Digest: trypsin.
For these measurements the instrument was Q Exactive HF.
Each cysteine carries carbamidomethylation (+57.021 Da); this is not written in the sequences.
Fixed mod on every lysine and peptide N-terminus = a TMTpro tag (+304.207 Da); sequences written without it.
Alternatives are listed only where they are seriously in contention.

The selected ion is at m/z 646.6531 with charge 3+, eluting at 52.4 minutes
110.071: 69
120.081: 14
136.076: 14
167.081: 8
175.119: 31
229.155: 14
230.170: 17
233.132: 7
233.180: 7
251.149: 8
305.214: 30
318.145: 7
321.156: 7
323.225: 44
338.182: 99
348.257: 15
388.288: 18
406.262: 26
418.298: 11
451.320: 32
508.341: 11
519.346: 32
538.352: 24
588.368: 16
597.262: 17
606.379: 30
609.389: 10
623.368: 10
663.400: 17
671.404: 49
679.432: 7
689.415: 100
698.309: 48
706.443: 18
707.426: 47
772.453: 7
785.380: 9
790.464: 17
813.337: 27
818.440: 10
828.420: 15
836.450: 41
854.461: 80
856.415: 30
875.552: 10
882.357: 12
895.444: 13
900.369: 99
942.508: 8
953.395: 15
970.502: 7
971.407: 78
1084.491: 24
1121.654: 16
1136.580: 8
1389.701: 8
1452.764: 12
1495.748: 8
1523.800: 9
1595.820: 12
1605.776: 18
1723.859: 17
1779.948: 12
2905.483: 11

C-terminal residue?
R, arginine.

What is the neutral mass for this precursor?
The calculation (m/z − 1.00728) × 3 returns 1936.937 Da.

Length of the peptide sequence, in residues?
Length: 15 residues.

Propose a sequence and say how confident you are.
TLSTM(ox)IASDTSGDYR, 99%

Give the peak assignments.
imm(Y) 136.076; y1 175.119; intact tag 305.214; y2-17 321.156; y2 338.182; b1 406.262; b2 519.346; b3-18 588.368; y5 597.262; b3 606.379; a4 679.432; b4-18 689.415; y6 698.309; b4 707.426; b5-64 790.464; y7 813.337; b5-18 836.450; b5 854.461; y8-18 882.357; y8 900.369; y9-18 953.395; y9 971.407; y10 1084.491

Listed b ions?
b1, b2, b3, b4 and b5.